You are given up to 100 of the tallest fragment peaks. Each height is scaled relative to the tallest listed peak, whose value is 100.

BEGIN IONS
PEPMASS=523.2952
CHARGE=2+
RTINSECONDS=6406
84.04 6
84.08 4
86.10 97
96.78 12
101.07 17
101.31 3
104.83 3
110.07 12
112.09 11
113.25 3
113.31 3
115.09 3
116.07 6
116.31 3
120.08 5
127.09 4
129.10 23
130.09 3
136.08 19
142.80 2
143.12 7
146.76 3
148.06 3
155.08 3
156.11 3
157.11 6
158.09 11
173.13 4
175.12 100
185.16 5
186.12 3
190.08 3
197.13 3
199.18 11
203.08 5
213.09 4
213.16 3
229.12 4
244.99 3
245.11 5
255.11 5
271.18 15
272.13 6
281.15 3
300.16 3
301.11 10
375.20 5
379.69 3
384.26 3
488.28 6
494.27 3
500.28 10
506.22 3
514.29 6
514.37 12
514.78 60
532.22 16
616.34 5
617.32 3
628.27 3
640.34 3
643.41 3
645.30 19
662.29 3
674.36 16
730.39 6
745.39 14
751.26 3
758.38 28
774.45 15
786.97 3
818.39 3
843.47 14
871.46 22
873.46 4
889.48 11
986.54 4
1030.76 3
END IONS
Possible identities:
- RDMEIILR [firm, 99%]
Formula: C44H80N14O13S
Precursor mass error: +0.8 ppm
Explained intensity: 61%
Backbone bonds with an ion: 7 of 7
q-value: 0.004
Neutral mass: 1044.576 Da
Peptide ends: one end was not made by the enzyme
Assigned peaks: 84.04 imm(E-18); 86.10 imm(L/I); 112.09 imm(R-17); 157.11 y1-18; 158.09 y1-17; 175.12 y1; 255.11 b2-17; 271.18 y2-17; 272.13 b2; 379.69 b6^2+; 384.26 y3-17; 514.29 parent-18^2+; 514.37 y4; 514.78 parent-17^2+; 532.22 b4; 628.27 b5-17; 643.41 y5; 645.30 b5; 730.39 a6; 758.38 b6; 774.45 y6; 843.47 a7; 871.46 b7; 889.48 y7

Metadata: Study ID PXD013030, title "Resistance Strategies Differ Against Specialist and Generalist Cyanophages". Experimental condition: organism: Synechococcus; treatment: cyanophage infection. Cleaved with trypsin. Acquisition details: instrument Q Exactive, fragmentation HCD.